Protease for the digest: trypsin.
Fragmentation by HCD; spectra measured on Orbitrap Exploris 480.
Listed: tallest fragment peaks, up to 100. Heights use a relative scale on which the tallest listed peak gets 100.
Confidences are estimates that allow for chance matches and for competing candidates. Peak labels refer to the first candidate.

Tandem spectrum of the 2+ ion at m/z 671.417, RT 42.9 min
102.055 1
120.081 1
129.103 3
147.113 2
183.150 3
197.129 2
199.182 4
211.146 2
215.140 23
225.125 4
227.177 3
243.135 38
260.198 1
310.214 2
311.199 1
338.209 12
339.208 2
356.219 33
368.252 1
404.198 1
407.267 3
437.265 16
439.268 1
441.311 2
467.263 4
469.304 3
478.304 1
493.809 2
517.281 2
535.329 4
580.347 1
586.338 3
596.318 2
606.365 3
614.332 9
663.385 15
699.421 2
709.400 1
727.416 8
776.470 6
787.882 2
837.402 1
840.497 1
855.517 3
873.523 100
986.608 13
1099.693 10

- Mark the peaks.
  y1 (147.113), y2 (260.198), y3 (407.267), y4 (478.304), y5 (535.329), y6 (606.365), y7 (663.385), y8 (776.470), y9 (873.523), y9^2+ (437.265), y10 (986.608), y10^2+ (493.809), y11 (1099.693), b2 (243.135), b3 (356.219), b4 (469.304), y1-18 (129.103), b2-18 (225.125), b3-18 (338.209), a1 (102.055), a2 (215.140), a4 (441.311), int LP-28 (183.150), int IL-28 (199.182), int LP (211.146), int IL (227.177), int PLGAGA (467.263), imm(F) (120.081)

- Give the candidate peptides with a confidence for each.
  1) EILLPLGAGAFIK, near certain, 99%

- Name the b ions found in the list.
  b2, b3 and b4.

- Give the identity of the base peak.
  m/z 873.523 is identified as y9, representing the last 9 residues (PLGAGAFIK), charge 1+.